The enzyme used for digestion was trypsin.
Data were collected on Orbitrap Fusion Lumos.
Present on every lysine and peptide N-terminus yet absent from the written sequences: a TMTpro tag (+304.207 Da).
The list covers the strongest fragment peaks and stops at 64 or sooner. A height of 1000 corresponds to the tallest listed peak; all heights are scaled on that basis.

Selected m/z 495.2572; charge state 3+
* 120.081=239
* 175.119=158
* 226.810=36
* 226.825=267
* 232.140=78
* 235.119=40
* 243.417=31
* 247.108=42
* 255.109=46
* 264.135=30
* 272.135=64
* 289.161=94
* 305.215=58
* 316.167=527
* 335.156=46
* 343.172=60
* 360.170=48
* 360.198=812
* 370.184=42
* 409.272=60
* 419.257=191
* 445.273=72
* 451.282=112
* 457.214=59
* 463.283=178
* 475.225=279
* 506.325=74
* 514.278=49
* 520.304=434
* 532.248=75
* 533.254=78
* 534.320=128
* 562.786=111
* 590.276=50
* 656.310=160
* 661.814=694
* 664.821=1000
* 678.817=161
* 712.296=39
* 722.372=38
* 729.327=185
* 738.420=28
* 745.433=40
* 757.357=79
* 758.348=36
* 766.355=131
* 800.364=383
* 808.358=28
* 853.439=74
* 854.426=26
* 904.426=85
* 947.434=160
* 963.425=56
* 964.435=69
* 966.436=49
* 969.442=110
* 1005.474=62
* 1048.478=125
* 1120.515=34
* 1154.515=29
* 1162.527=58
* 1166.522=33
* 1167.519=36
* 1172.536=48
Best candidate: NTFADRDAGGR
Match confidence: 0.99
Other contenders: n/a
Calculated mass: 1482.7500 Da
Precursor mass error: -0.2 ppm
Share of listed intensity explained: 48%
Cleavages seen: 8 of 10
What each peak is: 120.081 [immonium F], 175.119 [y1], 232.140 [y2], 272.135 [y3-NH3], 289.161 [y3], 305.215 [cleaved tag], 316.167 [y6^2], 343.172 [y4-NH3], 360.198 [y4], 419.257 [b1], 457.214 [y5-H2O], 475.225 [y5], 520.304 [b2], 533.254 [y10^2], 562.786 [b7^2], 729.327 [y7-NH3], 800.364 [y8-NH3], 853.439 [b5], 947.434 [y9-NH3], 1048.478 [y10-NH3]